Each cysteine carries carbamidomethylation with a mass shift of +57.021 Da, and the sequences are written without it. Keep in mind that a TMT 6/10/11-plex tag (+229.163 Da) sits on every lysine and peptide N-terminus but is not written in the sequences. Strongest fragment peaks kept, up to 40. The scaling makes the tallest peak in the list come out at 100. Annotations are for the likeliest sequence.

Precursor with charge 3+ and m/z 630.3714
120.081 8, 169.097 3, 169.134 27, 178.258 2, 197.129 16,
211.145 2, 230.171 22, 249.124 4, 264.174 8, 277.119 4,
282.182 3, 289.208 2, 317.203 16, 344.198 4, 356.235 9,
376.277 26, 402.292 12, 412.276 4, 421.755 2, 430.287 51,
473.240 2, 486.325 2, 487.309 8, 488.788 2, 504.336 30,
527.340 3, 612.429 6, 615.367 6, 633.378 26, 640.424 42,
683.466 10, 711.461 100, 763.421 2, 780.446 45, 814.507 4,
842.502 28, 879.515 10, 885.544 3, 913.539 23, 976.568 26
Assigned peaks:
376.28	y1 +K
504.34	y2 +Q
633.38	y3 +E
780.45	y4 +F
879.52	y5 +V
976.57	y6 +P
488.79	y6^2
317.20	b1 +S
430.29	b2 +I
527.34	b3 +P
640.42	b4 +L
711.46	b5 +A
842.50	b6 +M
913.54	b7 +A
486.33	y2-18
487.31	y2-17
615.37	y3-18
763.42	y4-17
412.28	b2-18
289.21	a1
402.29	a2
612.43	a4
683.47	a5
814.51	a6
885.54	a7
169.10	internal AP
169.13	internal PV-28
197.13	internal PV
211.15	internal IP
249.12	internal FE-28
277.12	internal FE
282.18	internal PLA
344.20	internal PVF
473.24	internal PVFE
120.08	F immonium
230.17	tag ion
Candidate peptides:
1. SIPLAMAPVFEQK: 99%
Monoisotopic mass: 1888.0898 Da
Error: +1.4 ppm
Cleavages seen: 12 of 12
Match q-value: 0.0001
Order not fixed by the main ion series: none

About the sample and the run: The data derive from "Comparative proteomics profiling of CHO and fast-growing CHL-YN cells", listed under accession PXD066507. The sample comes from Cricetulus griseus. Experimental condition: tmt channels: CHO-K1-IgG cells, CHL-YN-IgG cells, lung tissue (triplicates); fraction: 24. The protein sample was treated with trypsin for digestion. For these measurements the instrument was Orbitrap Fusion Lumos and fragmentation was done by HCD.